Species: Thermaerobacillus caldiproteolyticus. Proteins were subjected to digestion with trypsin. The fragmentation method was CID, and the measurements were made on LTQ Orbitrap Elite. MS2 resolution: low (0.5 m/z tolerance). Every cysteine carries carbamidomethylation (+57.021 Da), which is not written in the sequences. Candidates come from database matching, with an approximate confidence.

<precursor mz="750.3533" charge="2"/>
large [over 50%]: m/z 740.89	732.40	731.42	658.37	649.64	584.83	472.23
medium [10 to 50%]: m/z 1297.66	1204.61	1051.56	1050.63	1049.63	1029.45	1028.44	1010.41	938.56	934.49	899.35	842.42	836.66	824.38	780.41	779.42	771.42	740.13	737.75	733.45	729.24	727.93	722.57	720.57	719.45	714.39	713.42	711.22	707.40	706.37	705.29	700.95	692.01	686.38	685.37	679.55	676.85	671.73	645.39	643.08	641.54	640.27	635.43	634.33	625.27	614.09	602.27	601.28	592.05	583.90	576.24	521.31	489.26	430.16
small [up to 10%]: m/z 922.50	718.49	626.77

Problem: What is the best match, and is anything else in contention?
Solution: SYAEDYLGEPVTR
Chance of being right: 0.99

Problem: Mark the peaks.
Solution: 472.23 -> y4+ | 601.28 -> y5+ +E | 658.37 -> y6+ +G | 771.42 -> y7+ +L | 934.49 -> y8+ +Y | 1049.63 -> y9+ +D | 625.27 -> y11++ +AE | 729.24 -> b6+ | 842.42 -> b7+ +L | 899.35 -> b8+ +G | 1028.44 -> b9+ +E | 711.22 -> b6-H2O+ | 824.38 -> b7-H2O+ | 1010.41 -> b9-H2O+ | 602.27 -> y5+ iso1 | 1029.45 -> b9+ iso1 | 1050.63 -> y9+ iso1